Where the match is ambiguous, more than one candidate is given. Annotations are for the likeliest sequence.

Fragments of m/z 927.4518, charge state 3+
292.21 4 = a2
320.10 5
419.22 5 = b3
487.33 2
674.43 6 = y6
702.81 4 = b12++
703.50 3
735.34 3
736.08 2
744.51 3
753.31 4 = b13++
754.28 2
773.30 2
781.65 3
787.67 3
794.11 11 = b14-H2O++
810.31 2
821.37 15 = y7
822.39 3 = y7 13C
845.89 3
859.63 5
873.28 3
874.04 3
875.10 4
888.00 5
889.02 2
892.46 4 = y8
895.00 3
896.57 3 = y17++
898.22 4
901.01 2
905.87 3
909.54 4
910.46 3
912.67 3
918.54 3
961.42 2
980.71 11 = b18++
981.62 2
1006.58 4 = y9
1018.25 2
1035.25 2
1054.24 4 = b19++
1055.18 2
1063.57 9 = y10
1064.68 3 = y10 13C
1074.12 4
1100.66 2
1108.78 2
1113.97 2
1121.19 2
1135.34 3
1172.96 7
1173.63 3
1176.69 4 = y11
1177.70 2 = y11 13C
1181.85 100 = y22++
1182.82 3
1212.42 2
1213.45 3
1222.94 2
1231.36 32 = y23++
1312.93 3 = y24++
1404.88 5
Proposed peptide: [Carbamidomethyl]-VYVPNDDEGRTTTVIGNAFPDSEVK, 0.80
Observed mass: 2779.334 Da

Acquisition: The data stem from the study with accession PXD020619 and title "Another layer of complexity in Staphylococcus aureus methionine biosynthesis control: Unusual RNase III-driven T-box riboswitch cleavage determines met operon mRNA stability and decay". The sample under study is from Staphylococcus aureus subsp. aureus str. Newman. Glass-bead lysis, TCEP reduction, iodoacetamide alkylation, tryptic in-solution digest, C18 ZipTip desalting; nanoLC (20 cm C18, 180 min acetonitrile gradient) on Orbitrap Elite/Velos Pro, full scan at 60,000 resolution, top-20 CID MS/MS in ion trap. Experimental condition: strain: Newman; material: cells; medium: chemically defined medium without methionine; treatment: methionine addition after methionine deprivation; dose: 10 mM methionine; time: 240 min after methionine addition; method: Orbitrap Elite, label-free. Digestion enzyme: trypsin. The spectra were recorded with CID fragmentation. Fragment tolerance: 0.5 m/z.